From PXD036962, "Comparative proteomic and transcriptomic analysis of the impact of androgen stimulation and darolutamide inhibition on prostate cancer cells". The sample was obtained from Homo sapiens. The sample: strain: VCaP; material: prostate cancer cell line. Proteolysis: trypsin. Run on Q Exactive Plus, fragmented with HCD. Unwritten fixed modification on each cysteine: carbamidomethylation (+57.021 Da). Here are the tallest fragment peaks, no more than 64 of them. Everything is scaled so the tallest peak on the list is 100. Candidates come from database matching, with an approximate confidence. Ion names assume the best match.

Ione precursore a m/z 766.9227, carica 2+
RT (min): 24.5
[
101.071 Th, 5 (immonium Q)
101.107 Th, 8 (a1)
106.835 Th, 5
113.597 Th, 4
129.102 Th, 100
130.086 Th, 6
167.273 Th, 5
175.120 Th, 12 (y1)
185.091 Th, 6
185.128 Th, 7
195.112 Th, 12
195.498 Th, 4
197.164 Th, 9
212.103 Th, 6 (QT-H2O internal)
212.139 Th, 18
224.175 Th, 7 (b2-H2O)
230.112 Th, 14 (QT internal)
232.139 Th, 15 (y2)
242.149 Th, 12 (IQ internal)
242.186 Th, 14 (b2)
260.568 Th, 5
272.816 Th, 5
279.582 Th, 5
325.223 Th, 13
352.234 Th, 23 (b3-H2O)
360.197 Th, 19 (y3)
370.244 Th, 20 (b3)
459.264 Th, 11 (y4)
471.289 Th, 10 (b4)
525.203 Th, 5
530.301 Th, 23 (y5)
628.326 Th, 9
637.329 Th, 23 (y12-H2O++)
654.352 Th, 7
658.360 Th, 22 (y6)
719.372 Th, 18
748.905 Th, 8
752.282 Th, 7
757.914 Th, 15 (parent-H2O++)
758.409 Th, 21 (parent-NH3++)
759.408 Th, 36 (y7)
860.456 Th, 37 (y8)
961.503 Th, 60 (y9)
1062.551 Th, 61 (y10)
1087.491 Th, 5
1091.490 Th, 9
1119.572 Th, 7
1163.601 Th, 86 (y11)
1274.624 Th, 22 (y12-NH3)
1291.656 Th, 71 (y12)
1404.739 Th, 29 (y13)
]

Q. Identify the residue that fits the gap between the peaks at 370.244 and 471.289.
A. A residue mass of 101.048, that of threonine (T), matches the observed gap of 101.045.

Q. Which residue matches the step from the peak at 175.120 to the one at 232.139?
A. The two peaks differ by 57.019; this matches glycine (G), residue mass 57.021.

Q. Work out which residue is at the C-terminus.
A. Arginine, written R.

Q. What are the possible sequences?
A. KIQTTTTTQAVQGR
How sure: 99%

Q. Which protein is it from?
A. Neurobeachin (NBEA, Q8NFP9), residues 1279 to 1292.

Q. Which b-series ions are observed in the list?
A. b2, b3 and b4.

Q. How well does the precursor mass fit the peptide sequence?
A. The theoretical value, m/z 766.9232, yields a relative error of -0.6 ppm.

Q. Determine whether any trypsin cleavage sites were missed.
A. It contains 1, located after K1.